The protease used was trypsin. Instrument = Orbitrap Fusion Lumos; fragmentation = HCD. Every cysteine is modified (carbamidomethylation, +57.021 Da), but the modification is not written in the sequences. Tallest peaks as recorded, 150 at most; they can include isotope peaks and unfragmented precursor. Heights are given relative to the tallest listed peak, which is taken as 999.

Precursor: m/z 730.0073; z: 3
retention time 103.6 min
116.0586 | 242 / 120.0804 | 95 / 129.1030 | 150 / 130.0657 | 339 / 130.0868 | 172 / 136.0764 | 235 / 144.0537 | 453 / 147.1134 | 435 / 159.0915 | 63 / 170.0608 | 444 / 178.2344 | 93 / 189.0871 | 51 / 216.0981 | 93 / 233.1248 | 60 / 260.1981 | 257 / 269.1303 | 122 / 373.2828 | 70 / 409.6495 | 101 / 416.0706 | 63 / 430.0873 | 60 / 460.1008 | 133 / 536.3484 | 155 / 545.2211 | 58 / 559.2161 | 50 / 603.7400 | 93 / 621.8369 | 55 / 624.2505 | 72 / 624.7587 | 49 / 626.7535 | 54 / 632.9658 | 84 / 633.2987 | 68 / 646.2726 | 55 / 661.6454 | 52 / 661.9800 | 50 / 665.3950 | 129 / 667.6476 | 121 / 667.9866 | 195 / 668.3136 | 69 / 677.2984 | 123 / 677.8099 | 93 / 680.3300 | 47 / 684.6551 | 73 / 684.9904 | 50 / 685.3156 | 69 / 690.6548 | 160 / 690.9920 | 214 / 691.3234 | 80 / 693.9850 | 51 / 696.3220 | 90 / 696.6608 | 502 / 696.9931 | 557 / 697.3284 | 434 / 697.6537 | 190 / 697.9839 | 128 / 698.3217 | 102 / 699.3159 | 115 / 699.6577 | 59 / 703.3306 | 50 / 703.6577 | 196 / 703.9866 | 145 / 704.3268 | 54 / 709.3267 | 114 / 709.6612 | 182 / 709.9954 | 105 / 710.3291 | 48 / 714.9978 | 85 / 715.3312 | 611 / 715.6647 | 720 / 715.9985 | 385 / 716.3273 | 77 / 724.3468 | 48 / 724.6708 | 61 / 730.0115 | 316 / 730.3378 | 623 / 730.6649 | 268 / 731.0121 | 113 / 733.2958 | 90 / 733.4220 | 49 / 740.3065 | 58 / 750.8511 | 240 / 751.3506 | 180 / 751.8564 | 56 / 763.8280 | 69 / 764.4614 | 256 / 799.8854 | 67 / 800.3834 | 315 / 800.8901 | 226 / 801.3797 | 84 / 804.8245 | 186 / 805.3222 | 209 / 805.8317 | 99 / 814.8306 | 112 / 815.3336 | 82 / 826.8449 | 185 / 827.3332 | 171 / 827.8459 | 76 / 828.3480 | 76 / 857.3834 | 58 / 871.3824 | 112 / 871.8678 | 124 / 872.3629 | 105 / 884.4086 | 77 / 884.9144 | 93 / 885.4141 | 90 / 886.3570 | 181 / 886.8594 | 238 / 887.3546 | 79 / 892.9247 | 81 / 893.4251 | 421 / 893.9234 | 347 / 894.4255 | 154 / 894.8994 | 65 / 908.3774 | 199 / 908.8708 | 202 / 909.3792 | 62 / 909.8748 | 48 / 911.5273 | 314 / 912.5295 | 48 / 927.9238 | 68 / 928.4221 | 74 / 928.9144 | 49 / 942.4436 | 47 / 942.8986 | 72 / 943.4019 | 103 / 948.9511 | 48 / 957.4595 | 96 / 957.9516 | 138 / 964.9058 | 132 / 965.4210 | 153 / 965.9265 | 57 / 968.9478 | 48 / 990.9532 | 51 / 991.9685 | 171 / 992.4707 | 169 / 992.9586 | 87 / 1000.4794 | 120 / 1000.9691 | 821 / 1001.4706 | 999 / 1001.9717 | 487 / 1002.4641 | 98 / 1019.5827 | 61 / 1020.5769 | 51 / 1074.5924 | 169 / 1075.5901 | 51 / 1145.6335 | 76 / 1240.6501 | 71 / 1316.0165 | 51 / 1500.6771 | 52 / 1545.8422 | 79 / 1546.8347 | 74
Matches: no confident match
Measured neutral mass: 2187.000 Da